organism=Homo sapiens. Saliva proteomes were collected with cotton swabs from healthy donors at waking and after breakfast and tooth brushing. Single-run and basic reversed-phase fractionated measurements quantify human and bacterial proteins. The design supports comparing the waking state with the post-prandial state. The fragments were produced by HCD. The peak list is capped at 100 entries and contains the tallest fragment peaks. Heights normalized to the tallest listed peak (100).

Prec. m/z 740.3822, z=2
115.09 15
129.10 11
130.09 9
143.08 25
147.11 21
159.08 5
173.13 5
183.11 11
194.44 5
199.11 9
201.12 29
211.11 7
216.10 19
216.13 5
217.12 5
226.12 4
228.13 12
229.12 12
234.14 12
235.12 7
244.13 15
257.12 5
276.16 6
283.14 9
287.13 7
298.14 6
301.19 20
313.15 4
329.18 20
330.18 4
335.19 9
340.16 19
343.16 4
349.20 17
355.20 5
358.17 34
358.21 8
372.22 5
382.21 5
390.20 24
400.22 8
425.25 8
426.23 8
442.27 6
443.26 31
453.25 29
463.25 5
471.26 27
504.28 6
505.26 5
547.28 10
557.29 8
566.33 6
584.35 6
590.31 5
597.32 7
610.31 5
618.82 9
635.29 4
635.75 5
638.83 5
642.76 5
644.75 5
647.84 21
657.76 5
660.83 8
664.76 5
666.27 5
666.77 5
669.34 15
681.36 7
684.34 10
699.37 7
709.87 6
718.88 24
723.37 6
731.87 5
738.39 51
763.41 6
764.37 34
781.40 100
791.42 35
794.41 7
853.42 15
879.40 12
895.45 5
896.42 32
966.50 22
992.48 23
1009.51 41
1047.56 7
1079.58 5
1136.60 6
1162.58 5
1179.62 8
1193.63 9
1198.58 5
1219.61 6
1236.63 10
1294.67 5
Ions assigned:
y1 +K 147.11
y2 +E 276.16
y4 +RN(+0.98) 547.28
y5 +H 684.34
y6 +P 781.40
y7 +D 896.42
y8 +I 1009.51
y8^2+ 505.26
y10 +GI 1179.62
y10^2+ 590.31
y11 +G 1236.63
y11^2+ 618.82
y12^2+ +T 669.34
b2 +AA 143.08
b3 +T 244.13
b5 +GG 358.17
b6 +I 471.26
b7 +I 584.35
b8 +D 699.37
y1-H2O 129.10
y1-NH3 130.09
y6-NH3 764.37
y7-NH3 879.40
y8-NH3 992.48
y10-NH3 1162.58
y11-NH3 1219.61
y11-NH3^2+ 610.31
y12-NH3^2+ 660.83
b3-H2O 226.12
b4-H2O 283.14
b5-H2O 340.16
b6-H2O 453.25
b7-H2O 566.33
b8-H2O 681.36
a2 115.09
a3 216.13
a5 330.18
a6 443.26
precursor-NH3^2+ 731.87
TG internal 159.08
ID-CO internal 201.12
TGG internal 216.10
GGI internal 228.13
ID internal 229.12
PH internal 235.12
ATGG internal 287.13
TGGI internal 329.18
PHRN(+0.98)E internal 635.29
Assignment: AATGGIIDPHRN(+0.98)EK
Confidence in the match: 98%
Mods: deamidation on N12; Intensity explained: 60%; Backbone bonds with an ion: 11 of 13; Observed mass: 1478.750 Da